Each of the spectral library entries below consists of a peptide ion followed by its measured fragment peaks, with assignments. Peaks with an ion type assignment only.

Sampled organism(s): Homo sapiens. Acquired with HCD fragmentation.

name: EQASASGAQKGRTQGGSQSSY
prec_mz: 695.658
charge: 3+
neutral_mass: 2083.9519
ions:
- [182.081, 1000, "y1"]
- [240.098, 897, "b2-H2O"]
- [136.076, 611, "Y immonium"]
- [129.066, 595, "int(GA)"]
- [269.113, 479, "y2"]
- [311.135, 351, "b3-H2O"]
- [914.434, 287, "y19++"]
- [147.077, 264, "int(SS-CO)"]
- [258.108, 251, "b2"]
- [102.056, 214, "a1"]
- [398.168, 186, "b4-H2O"]
- [878.916, 174, "y18++"]
- [792.383, 162, "b17-H2O++"]
- [101.072, 156, "Q immonium"]
- [856.411, 155, "b18-H2O++"]
- [799.877, 128, "y16++"]
- [1127.509, 124, "y11"]
- [175.072, 111, "int(SS)"]
- [159.077, 111, "int(AS)"]
- [692.337, 110, "y13++"]
- [835.398, 97, "y17++"]
- [241.081, 95, "b2-NH3"]
- [899.931, 91, "b19-H2O++"]
- [131.082, 87, "int(AS-CO)"]
- [216.098, 83, "int(SQ)"]
- [905.924, 74, "y19-NH3++"]
- [1255.610, 74, "y12"]
- [469.206, 72, "b5-H2O"]
- [251.103, 72, "y2-H2O"]
- [230.113, 65, "a2"]
- [556.232, 64, "b6-H2O"]
- [329.145, 61, "b3"]
- [905.425, 60, "y19-H2O++"]
- [756.364, 57, "y15++"]
- [870.402, 55, "y18-NH3++"]
Confidence: confident

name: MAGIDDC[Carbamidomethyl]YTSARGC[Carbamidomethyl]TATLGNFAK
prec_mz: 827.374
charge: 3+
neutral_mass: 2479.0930
ions:
- [1054.463, 1000, "y19++"]
- [1139.516, 682, "y21++"]
- [260.106, 571, "b3"]
- [175.090, 443, "a2"]
- [203.084, 407, "b2"]
- [939.933, 386, "y17++ isotope"]
- [996.953, 366, "y18++"]
- [777.892, 346, "y15++"]
- [143.118, 318, "int(GI-CO)"]
- [104.053, 273, "M immonium"]
- [147.112, 257, "y1"]
- [939.423, 248, "y17++"]
- [1175.018, 228, "y22++"]
- [859.411, 225, "y16++"]
- [129.102, 186, "y1-H2O"]
- [727.356, 178, "y14++"]
- [536.284, 149, "y5"]
- [218.149, 68, "y2"]
- [136.076, 68, "Y immonium"]
- [750.405, 67, "y7"]
- [988.443, 65, "y18-NH3++"]
- [649.356, 60, "y6"]
- [821.444, 56, "y8"]
- [171.112, 53, "int(GI)"]
- [130.086, 51, "y1-NH3"]
Confidence: confident

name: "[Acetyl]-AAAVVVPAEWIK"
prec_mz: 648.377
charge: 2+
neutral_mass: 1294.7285
ions:
- [256.131, 1000, "b3"]
- [743.415, 678, "y6"]
- [355.200, 581, "b4"]
- [185.094, 564, "b2"]
- [941.553, 451, "y8"]
- [842.484, 329, "y7"]
- [454.270, 194, "b5"]
- [484.223, 182, "int(PAEW)"]
- [1040.623, 143, "y9"]
- [298.143, 138, "int(PAE)"]
- [228.136, 127, "a3"]
- [597.308, 106, "int(PAEWI)"]
- [446.280, 104, "y3"]
- [575.324, 51, "y4"]
- [327.205, 45, "a4"]
- [199.146, 41, "int(VV)"]
- [372.211, 32, "y6++"]
- [147.114, 31, "y1"]
- [270.183, 31, "int(AVV)"]
- [169.099, 27, "int(PA)"]
- [171.151, 26, "int(VV-CO)"]
- [397.212, 25, "int(VPAE)"]
- [260.199, 24, "y2"]
- [171.114, 22, "int(AV)"]
- [242.152, 21, "int(AAV)"]
- [646.361, 21, "y5"]
- [316.132, 19, "int(EW)"]
- [272.177, 18, "int(WI-CO)"]
- [725.403, 18, "y6-H2O"]
- [143.119, 16, "int(AV-CO)"]
- [1111.668, 16, "y10"]
- [341.221, 15, "int(AAVV)"]
- [553.339, 15, "b6"]
- [129.104, 11, "y1-H2O"]
- [130.088, 11, "y1-NH3"]
- [114.056, 11, "b1"]
- [300.174, 11, "int(WI)"]
- [157.099, 11, "a2"]
- [824.474, 10, "y7-H2O"]
- [197.130, 10, "int(VP)"]
Confidence: confident

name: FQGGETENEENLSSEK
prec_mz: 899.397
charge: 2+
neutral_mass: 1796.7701
ions:
- [1522.652, 1000, "b14"]
- [276.134, 835, "b2"]
- [120.081, 740, "F immonium"]
- [1049.474, 471, "y9"]
- [1279.565, 437, "y11"]
- [450.220, 387, "y4"]
- [890.880, 302, "prec-NH3++"]
- [363.187, 259, "y3"]
- [1178.517, 241, "y10"]
- [677.344, 232, "y6"]
- [259.108, 215, "b2-NH3"]
- [806.388, 203, "y7"]
- [333.155, 158, "b3"]
- [1465.605, 132, "y13"]
- [563.302, 122, "y5"]
- [816.846, 120, "y15-H2O++"]
- [935.425, 119, "y8"]
- [890.379, 117, "prec-H2O++"]
- [519.219, 113, "b5"]
- [1504.619, 108, "b14-H2O"]
- [244.093, 72, "int(EN)"]
- [147.113, 68, "y1"]
- [129.102, 61, "y1-H2O"]
- [248.139, 59, "a2"]
- [992.406, 56, "b9"]
- [749.315, 55, "b7"]
- [1408.589, 55, "y12"]
- [187.071, 51, "int(GE)"]
- [276.160, 48, "y2"]
- [1262.536, 48, "y11-NH3"]
- [1348.541, 47, "b12"]
- [501.215, 41, "b5-H2O"]
- [602.264, 39, "b6-H2O"]
- [390.174, 35, "b4"]
- [102.055, 35, "E immonium"]
- [345.142, 35, "int(TEN)"]
Confidence: confident